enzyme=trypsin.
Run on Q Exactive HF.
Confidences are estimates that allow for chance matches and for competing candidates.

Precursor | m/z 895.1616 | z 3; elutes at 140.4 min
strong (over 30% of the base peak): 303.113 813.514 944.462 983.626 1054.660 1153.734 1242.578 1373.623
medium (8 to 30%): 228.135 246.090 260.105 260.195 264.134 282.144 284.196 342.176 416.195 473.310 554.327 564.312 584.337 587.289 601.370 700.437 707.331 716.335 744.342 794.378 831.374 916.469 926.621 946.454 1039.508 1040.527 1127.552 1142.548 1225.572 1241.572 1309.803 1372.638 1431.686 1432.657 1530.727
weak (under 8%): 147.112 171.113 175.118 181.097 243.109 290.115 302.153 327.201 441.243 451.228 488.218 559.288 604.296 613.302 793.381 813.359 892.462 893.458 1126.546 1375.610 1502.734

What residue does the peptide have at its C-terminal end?
The residue is lysine (K).

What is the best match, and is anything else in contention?
REGVC(+57.02)AASLPTTMGVVAGILVQNVLK
Assignment confidence: 99%

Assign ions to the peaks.
  147.11 y1
  171.11 internal VA
  228.14 internal VQ
  243.11 internal QN
  260.11 internal VC(+57.02)
  260.20 y2
  284.20 internal GIL
  290.12 internal TMG
  303.11 internal C(+57.02)AA
  327.20 internal NVL
  342.18 internal VQN
  416.20 b8^2
  441.24 internal VQNV
  473.31 y4
  488.22 internal PTTMG
  584.34 y5-NH3
  601.37 y5
  613.30 b12-H2O^2
  700.44 y6
  707.33 b14-H2O^2
  716.34 b14^2
  744.34 b7
  813.36 b8-H2O
  813.51 y7
  831.37 b8
  916.47 a9
  926.62 y8
  944.46 b9
  983.63 y9
  1054.66 y10
  1142.55 b11
  1153.73 y11
  1309.80 y13
  1431.69 b14
  1502.73 a15
  1530.73 b15

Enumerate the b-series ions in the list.
b7, b8, b9, b11, b14 and b15.

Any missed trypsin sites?
Missed sites: 1, after R1.

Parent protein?
Ubiquitin-like modifier-activating enzyme 5 (UBA5, Q9GZZ9), residues 246 to 271.